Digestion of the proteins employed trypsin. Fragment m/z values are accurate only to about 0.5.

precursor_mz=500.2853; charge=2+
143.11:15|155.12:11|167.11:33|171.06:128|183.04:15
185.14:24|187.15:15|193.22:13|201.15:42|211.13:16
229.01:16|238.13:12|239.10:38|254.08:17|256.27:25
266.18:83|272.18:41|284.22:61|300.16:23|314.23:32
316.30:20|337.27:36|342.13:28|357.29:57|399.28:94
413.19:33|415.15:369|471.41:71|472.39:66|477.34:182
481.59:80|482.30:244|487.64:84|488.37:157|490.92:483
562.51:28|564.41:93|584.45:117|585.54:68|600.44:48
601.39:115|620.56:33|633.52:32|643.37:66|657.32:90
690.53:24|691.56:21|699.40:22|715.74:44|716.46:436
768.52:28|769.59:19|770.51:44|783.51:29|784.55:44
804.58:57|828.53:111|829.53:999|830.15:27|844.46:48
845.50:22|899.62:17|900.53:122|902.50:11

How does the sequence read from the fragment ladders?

In neutral form, the 2+ precursor at m/z 500.2853 has a mass of 998.556 Da.

y-ion ladder, read starting at the C-terminus, from H2O plus a proton (19.018):
y? 357.29: +338.27 = an open gap
y? 488.37: +131.08 = M
y? 601.39: +113.02 = L/I
y? 716.46: +115.07 = D
y? 829.53: +113.07 = L/I
y? 900.53: +71.00 = A
End of the y ladder to MH+: 99.03 = V

b series, reading in from the N-terminus, initial value a proton (1.007):
b2 171.06: +170.05 = possibly A + V, or G + L/I
b3 284.22: +113.16 = L/I
b4 399.28: +115.06 = D
b6 643.37: +244.09 = possibly D + E, or F + P, or L/I + M, or M(+15.99) + P
b8 845.50: +202.13 = possibly A + M, or C + V, or D + S, or T + T
Remainder from the last b ion to MH+ minus water: 136.05 = an open gap

These steps get as far as VALDLM[gap 202.13][gap 136.05], leaving the gaps open. Each L may be isoleucine.

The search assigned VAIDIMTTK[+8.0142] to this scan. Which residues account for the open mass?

202.13: TT, 202.095 by calculation
136.05: K[+8.0142], 136.109 by calculation
Peptide mass: 998.556 Da (calculated).

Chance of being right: 0.99
Assignments: 357.29 (y3) | 488.37 (y4) | 601.39 (y5) | 716.46 (y6) | 829.53 (y7) | 415.15 (y7++) | 900.53 (y8) | 171.06 (b2) | 284.22 (b3) | 399.28 (b4) | 643.37 (b6) | 845.50 (b8) | 239.10 (y2-NH3) | 584.45 (y5-NH3) | 699.40 (y6-NH3) | 266.18 (b3-H2O) | 490.92 (p-H2O++)